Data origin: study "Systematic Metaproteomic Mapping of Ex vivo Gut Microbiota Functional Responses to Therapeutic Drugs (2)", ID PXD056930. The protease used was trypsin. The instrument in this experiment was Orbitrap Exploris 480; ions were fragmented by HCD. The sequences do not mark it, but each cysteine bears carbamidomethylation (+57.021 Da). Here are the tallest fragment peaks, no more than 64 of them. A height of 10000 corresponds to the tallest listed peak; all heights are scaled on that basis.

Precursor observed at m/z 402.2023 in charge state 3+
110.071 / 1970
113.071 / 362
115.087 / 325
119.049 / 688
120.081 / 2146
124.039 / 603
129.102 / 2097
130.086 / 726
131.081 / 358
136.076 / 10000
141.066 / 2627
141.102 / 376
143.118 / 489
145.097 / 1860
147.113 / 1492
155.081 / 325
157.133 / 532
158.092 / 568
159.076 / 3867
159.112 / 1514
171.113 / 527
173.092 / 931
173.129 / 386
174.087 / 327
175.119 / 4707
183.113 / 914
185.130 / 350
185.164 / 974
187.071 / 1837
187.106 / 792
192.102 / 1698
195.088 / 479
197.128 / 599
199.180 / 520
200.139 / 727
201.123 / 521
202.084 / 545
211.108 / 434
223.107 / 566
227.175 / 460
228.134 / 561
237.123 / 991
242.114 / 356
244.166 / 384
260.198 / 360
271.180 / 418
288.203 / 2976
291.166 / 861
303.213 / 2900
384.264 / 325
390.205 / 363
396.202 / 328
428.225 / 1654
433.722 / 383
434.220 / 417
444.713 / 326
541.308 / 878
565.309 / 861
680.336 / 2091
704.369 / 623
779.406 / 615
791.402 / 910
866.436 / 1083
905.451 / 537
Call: GELNSYIHGSK
Match probability: 99%
Mods: none; Molecular formula: C52H81N15O18; Error: -2.8 ppm; Bond coverage: 8 of 10; Residues whose order the peaks leave open: G1-E2, G9-S10
Fragment ions: y1 = 147.113, y3 = 291.166, y4 = 428.225, y5 = 541.308, y6 = 704.369, y7 = 791.402, y7^2+ = 396.202, y8 = 905.451, b2 = 187.071, y1-H2O = 129.102, y1-NH3 = 130.086, y8-NH3^2+ = 444.713, a2 = 159.076, Imm-H = 110.071, Imm-Y = 136.076
Probable co-eluting peptide: YTASVDFDKR (3+), giving y1 = 175.119, y2 = 303.213, y4 = 565.309, y5 = 680.336, y6 = 779.406, y7 = 866.436